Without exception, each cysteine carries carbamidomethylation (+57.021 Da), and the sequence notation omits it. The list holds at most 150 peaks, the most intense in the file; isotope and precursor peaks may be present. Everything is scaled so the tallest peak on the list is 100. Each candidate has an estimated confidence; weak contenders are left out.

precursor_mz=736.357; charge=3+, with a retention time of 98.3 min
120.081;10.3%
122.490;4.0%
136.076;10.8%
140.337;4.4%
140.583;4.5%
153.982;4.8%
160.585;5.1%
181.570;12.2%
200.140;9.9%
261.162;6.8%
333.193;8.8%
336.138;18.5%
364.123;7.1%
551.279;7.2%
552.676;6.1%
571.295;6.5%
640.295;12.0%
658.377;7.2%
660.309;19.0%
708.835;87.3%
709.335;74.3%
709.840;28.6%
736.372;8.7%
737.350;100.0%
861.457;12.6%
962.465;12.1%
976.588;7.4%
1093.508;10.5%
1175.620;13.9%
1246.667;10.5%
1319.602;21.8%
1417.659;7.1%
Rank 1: GMFLISAAPPEMYEVHTASR
How sure: 0.90
Lower-ranked matches: nothing close
PTMs: none
Chemical formula: C98H151N25O29S2
Theoretical neutral mass: 2206.0551 Da
Cleavages seen: 7 of 19
Source protein: Rho guanine nucleotide exchange factor 2 (ARHGEF2, Q92974)
Position in protein: 537-556
Species: Homo sapiens
Neutral mass: 2206.049 Da
Order taken from the database: G1-F3, L4-A8, P10-E11, Y13-V15, H16-T17, A18-R20
Explained peaks: y12²⁺ (708.835), y12²⁺ 13C (709.335), y12²⁺ 13C2 (709.840), y11 (1319.602), y11²⁺ (660.309), b3 (336.138), y8 (962.465), Imm-Y (136.076), y9 (1093.508), Imm-F (120.081), y3 (333.193), int. FL (261.162), y5 (571.295)

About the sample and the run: organism=Homo sapiens. Recorded for this sample: strain: HCCLM3; material: cells; treatment: ionizing irradiation; extract: CRTC2 pull-down, tryptic digest. The protease here was trypsin. Instrument and fragmentation method: Orbitrap Eclipse, HCD.